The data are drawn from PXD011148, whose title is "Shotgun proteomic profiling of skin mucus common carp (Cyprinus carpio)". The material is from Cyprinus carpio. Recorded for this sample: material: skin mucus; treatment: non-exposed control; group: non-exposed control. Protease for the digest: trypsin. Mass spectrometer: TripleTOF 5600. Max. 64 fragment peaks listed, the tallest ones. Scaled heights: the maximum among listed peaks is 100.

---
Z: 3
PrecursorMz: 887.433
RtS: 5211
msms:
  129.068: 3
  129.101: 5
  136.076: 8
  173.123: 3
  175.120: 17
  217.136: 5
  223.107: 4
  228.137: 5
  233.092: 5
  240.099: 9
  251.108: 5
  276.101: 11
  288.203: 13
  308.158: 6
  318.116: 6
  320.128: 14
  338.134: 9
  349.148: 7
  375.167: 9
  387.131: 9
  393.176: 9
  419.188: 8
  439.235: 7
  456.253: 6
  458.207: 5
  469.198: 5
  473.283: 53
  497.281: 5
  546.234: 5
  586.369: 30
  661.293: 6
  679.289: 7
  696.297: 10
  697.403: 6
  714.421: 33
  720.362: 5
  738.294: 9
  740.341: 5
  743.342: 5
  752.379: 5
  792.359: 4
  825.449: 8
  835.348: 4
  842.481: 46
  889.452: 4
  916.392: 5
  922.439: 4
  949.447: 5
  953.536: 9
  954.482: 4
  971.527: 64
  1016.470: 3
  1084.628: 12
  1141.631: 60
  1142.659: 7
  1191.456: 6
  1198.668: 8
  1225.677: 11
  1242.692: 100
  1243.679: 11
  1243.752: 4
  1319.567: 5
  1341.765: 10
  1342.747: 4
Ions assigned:
175.120,y1
288.203,y2
473.283,y4
586.369,y5
714.421,y6
842.481,y7
971.527,y8
1084.628,y9
1141.631,y10
1242.692,y11
1341.765,y12
954.482,y16++
338.134,b3
696.297,b6
916.392,b8
456.253,y4-NH3
697.403,y6-NH3
825.449,y7-NH3
1225.677,y11-NH3
233.092,b2-H2O
320.128,b3-H2O
679.289,b6-NH3
223.107,a2
276.101,internal QM[Oxidation]
349.148,internal GYQ
375.167,internal M[Oxidation]QV
136.076,imm Y
Ranked matches:
1) YSSMLNGYQM[Oxidation]QVTGLEQQLGQLR (very high, 99%)
Elemental formula: C113H182N32O38S2
Explained intensity: 73%
Cleavages seen: 15 of 22
Order not fixed by the main ion series: Y1-S3, M4-N6, Q9-Q11, G20-Q21